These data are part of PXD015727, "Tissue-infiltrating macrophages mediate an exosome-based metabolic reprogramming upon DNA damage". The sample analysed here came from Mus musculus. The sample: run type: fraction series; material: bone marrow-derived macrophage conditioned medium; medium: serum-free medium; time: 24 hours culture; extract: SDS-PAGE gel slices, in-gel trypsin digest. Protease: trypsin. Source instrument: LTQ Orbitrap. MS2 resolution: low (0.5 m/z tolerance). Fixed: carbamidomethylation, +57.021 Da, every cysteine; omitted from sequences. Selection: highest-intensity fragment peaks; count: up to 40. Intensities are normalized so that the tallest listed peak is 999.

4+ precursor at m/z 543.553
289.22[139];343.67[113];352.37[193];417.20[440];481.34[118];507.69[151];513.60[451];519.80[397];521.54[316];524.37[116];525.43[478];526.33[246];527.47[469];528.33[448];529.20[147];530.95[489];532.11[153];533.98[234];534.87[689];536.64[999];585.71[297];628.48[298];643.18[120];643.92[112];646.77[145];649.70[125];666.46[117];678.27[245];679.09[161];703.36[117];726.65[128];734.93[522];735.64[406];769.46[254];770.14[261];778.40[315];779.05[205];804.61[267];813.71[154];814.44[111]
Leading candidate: TDAKQKWLLLTGISAQQNR
Estimated confidence: 99%
Not ruled out: none close
Formula: C95H159N29O29; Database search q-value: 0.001; Precursor neutral mass: 2170.183 Da
Peak labels:
289.22[139] <y2>;343.67[113] <none>;352.37[193] <y6^2>;417.20[440] <y3>;481.34[118] <none>;507.69[151] <none>;513.60[451] <none>;519.80[397] <none>;521.54[316] <none>;524.37[116] <none>;525.43[478] <none>;526.33[246] <none>;527.47[469] <none>;528.33[448] <none>;529.20[147] <none>;530.95[489] <none>;532.11[153] <none>;533.98[234] <b9-H2O^2>;534.87[689] <none>;536.64[999] <none>;585.71[297] <none>;628.48[298] <none>;643.18[120] <none>;643.92[112] <none>;646.77[145] <none>;649.70[125] <none>;666.46[117] <none>;678.27[245] <b12^2>;679.09[161] <none>;703.36[117] <y6>;726.65[128] <none>;734.93[522] <b13^2>;735.64[406] <none>;769.46[254] <b14-H2O^2>;770.14[261] <none>;778.40[315] <b14^2>;779.05[205] <none>;804.61[267] <none>;813.71[154] <none>;814.44[111] <y14^2 or b15^2>